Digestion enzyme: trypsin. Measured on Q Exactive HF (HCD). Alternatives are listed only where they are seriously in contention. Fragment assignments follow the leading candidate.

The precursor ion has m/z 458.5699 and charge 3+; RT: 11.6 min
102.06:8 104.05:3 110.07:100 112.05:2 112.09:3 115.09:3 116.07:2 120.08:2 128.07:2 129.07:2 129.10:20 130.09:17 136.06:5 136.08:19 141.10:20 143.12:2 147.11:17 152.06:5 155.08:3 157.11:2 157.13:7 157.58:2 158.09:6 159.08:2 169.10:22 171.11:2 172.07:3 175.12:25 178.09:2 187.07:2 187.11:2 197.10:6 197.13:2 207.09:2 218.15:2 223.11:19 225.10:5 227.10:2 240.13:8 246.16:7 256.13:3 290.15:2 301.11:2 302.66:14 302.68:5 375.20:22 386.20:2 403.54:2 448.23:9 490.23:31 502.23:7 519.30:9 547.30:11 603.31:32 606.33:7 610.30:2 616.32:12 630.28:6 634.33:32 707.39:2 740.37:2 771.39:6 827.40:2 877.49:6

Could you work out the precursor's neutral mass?
1372.688 Da, from (m/z − 1.00728) × 3.

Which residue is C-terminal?
The residue is arginine (R).

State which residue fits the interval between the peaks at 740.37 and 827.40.
Peak-to-peak difference 87.03; matches serine (S), residue mass 87.03.

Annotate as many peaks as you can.
175.12 y1+, 375.20 y3+, 490.23 y4+, 603.31 y5+, 740.37 y6+, 827.40 y7+, 448.23 b4+, 547.30 b5+, 634.33 b6+, 771.39 b7+, 386.20 b7++, 157.11 y1-H2O+, 158.09 y1-NH3+, 616.32 b6-H2O+, 519.30 a5+, 606.33 a6+, 129.07 int. AG, 159.08 int. DA-CO, 169.10 int. VS-H2O, 187.07 int. DA, 187.11 int. VS, 197.10 int. SH-CO, 207.09 int. SH-H2O, 225.10 int. SH, 102.06 immonium E, 110.07 immonium H, 112.09 immonium R-NH3, 136.08 immonium Y

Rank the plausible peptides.
RYAGVSHIDAER [confident, 99%]

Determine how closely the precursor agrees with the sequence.
+2.3 ppm, based on a calculated m/z of 458.5689.

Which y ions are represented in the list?
y1, y3, y4, y5, y6 and y7.

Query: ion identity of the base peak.
m/z 110.07: immonium H, the immonium ion of histidine.

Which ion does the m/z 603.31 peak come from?
That peak, m/z 603.31, is y5+: the last 5 residues (IDAER), charge 1+.